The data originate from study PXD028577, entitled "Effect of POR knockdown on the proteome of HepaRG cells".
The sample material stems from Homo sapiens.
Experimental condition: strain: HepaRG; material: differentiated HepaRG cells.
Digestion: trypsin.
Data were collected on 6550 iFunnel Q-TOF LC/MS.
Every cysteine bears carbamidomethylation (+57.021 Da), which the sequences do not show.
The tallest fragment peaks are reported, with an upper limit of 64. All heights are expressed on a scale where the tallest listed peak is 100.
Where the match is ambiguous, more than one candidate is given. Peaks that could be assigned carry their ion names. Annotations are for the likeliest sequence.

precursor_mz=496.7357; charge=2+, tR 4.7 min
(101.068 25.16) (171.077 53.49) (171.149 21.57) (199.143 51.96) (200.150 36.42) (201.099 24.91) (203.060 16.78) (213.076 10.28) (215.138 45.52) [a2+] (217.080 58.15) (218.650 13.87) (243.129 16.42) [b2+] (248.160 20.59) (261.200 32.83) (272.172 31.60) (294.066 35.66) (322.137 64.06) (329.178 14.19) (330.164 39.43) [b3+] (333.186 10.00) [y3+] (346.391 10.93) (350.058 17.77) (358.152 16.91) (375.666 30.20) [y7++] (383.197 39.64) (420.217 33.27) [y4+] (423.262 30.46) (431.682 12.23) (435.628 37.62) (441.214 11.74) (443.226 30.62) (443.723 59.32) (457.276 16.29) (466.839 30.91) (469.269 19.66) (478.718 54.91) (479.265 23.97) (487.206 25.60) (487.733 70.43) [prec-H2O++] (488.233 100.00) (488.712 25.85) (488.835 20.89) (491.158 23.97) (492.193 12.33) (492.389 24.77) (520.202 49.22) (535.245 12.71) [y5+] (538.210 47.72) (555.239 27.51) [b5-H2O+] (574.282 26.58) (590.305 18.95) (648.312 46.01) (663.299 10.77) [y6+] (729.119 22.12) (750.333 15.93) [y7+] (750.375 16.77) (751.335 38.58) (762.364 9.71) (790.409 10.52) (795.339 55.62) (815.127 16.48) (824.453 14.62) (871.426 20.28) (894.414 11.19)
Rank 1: ELSQDSTGR
Conf.: 0.99
Calculated monoisotopic mass: 991.4571 Da
Mass error: -0.2 ppm
Backbone bonds with an ion: 5 of 8
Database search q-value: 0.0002
Source protein: Spermine synthase (SMS, P52788)